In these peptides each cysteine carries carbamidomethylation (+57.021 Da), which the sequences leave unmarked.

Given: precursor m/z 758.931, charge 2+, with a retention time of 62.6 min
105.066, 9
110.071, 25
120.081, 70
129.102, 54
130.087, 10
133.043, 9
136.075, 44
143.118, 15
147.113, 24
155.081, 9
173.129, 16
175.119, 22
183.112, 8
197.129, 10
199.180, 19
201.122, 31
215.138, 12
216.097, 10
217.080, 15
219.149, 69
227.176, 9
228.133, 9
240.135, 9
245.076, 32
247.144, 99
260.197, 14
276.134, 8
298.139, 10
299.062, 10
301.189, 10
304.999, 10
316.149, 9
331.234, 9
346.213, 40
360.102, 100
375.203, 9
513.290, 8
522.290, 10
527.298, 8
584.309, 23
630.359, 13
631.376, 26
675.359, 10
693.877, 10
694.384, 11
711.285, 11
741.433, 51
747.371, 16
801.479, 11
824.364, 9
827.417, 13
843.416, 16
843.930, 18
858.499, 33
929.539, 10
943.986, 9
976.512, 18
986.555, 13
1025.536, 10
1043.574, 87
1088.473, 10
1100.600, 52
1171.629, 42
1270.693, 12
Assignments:
120.081 → F immonium
129.102 → y1-18
130.087 → y1-17
147.113 → y1
219.149 → a2
228.133 → int. VAG
247.144 → b2
260.197 → y2
331.234 → y3
346.213 → b3
513.290 → b6-18
522.290 → y13^2
631.376 → y7
801.479 → y9
858.499 → y10
929.539 → y11
986.555 → y12
1043.574 → y13
1100.600 → y14
1171.629 → y15
1270.693 → y16
Potential peptides:
#1 FVVAGGGAGGIGTAAALK (99%)
Elemental formula: C68H113N19O20
Calculated mass: 1515.8409 Da
Matched intensity: 49%
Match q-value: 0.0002
Precursor neutral mass: 1515.847 Da

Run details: The digesting enzyme was trypsin. Run on Q Exactive HF-X, fragmented with HCD.